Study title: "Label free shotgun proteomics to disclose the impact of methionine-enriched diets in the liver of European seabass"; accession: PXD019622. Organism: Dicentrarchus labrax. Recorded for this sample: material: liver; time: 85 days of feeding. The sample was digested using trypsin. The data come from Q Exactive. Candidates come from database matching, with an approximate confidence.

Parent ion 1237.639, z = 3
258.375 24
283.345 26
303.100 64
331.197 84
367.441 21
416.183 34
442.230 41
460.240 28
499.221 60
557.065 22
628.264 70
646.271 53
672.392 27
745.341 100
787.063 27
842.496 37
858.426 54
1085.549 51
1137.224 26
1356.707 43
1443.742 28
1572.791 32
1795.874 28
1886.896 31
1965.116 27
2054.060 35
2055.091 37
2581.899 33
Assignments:
m/z 331.197: y3
m/z 460.240: y4
m/z 672.392: y6
m/z 842.496: y8
m/z 1356.707: y12
m/z 1443.742: y13
m/z 1572.791: y14
m/z 2054.060: y19
m/z 303.100: b2
m/z 416.183: b3
m/z 646.271: b5
m/z 745.341: b6
m/z 858.426: b7
m/z 1085.549: b9
m/z 442.230: y4-H2O
m/z 499.221: b4-H2O
m/z 628.264: b5-H2O
Interpretation: [+42.0106]-MELTEVLQVMEQLAPLSLAESWDNVGLLVEPSK
Confidence: highly likely
Other contenders: -
Calculated mass: 3709.8835 Da
Matched intensity: 74%
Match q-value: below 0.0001
Protein match: NIF3-like protein 1 (nif3l1, A0A8C4DXX1)
Organism: Dicentrarchus labrax